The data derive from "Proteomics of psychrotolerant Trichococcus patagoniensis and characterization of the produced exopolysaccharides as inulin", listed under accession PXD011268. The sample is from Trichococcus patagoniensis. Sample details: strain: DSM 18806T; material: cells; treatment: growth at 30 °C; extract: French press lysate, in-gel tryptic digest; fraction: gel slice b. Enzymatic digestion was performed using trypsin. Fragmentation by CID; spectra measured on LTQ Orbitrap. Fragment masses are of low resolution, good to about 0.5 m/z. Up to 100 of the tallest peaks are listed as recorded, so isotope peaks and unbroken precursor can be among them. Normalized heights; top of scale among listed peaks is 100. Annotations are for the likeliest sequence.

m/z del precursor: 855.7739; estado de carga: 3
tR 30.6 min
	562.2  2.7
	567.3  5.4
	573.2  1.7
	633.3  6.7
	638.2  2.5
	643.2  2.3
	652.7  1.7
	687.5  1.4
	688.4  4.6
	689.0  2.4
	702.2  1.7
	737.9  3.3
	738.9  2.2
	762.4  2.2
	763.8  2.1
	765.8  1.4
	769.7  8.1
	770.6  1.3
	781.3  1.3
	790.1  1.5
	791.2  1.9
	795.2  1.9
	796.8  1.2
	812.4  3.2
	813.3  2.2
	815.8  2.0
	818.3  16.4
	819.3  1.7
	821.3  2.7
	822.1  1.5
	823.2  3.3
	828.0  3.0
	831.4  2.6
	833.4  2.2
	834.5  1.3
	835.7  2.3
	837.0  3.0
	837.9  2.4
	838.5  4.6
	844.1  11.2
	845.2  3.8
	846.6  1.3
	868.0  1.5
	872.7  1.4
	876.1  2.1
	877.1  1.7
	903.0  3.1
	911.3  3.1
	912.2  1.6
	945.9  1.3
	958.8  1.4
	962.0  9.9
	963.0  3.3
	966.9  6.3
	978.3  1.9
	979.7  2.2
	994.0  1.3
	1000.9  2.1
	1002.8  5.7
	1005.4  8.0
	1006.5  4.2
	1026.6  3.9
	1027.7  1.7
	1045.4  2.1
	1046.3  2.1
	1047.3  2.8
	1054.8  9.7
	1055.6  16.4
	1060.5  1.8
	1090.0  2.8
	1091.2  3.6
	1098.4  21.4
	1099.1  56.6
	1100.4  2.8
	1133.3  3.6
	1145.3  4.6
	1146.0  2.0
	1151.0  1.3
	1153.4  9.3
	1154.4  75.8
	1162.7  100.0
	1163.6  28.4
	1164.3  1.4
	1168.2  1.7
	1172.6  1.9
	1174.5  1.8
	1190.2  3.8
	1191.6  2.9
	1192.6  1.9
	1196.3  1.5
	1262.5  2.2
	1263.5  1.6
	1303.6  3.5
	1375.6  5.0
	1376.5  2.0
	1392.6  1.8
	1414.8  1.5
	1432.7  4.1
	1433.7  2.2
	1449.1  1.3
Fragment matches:
| m/z | ion |
|---|---|
| 1162.7 | y21(2+) |
| 1098.4 | y20(2+) |
| 818.3 | y22(3+) |
| 962.0 | y17(2+) |
| 1054.8 | y19(2+) |
| 1153.4 | y21-H2O(2+) |
| 769.7 | y21-H2O(3+) or y21-NH3(3+) |
| 1005.4 | y9 |
| 633.3 | y6 |
| 1375.6 | y12 |
| 688.4 | y12(2+) |
| 1006.5 | y9 isotope |
| 1432.7 | b13 |
| 1026.6 | y18(2+) |
| 1303.6 | b12 |
| 737.9 | y13(2+) |
| 562.2 | y5 |
| 831.4 | b8 |
| 1262.5 | y11 |
| 1433.7 | b13 isotope |
| 762.4 | y7 |
| 1376.5 | y12 isotope |
| 1263.5 | y11 isotope |
Matches:
* LKQSGETSFLVLEKENEAGGLC[+57.0215]R: 99%
Modifications: carbamidomethylation on C22 | Theoretical neutral mass: 2564.2905 Da | Precursor error: +3.7 ppm | Matched intensity: 40% | Backbone bonds with an ion: 15 of 22 | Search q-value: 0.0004